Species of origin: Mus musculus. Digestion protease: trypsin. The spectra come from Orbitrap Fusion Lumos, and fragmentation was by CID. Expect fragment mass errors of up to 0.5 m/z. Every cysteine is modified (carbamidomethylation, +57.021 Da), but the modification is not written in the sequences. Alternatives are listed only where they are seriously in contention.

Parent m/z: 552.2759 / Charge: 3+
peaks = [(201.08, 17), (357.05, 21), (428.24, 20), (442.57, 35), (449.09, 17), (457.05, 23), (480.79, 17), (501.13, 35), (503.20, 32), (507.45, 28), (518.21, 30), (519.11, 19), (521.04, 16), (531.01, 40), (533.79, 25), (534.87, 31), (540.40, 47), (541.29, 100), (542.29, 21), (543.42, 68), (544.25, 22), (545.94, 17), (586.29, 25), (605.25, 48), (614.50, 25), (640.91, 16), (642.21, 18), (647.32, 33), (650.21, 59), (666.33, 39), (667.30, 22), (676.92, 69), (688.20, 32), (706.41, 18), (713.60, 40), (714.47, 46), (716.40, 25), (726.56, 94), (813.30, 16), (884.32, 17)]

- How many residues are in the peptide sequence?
  Residues: 14.

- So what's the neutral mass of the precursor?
  1653.806 Da, where the mass equals 3 times (m/z − 1.00728).

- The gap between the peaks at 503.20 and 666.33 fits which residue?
  The difference is 163.13, which corresponds to tyrosine (Y), residue mass 163.06.

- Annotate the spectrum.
  201.08 → a2
357.05 → b3
428.24 → b4
442.57 → y7++
503.20 → y4
507.45 → y8++
541.29 → b5
542.29 → b5 iso1
614.50 → y10++
640.91 → y11-H2O++
642.21 → b6
650.21 → y11++
666.33 → y5
667.30 → y5 iso1
713.60 → y12++
813.30 → y6
884.32 → y7

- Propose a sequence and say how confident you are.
  DLQALTEAM[Oxidation]YTNLR (confidence 99%)

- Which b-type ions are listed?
  b3, b4, b5 and b6.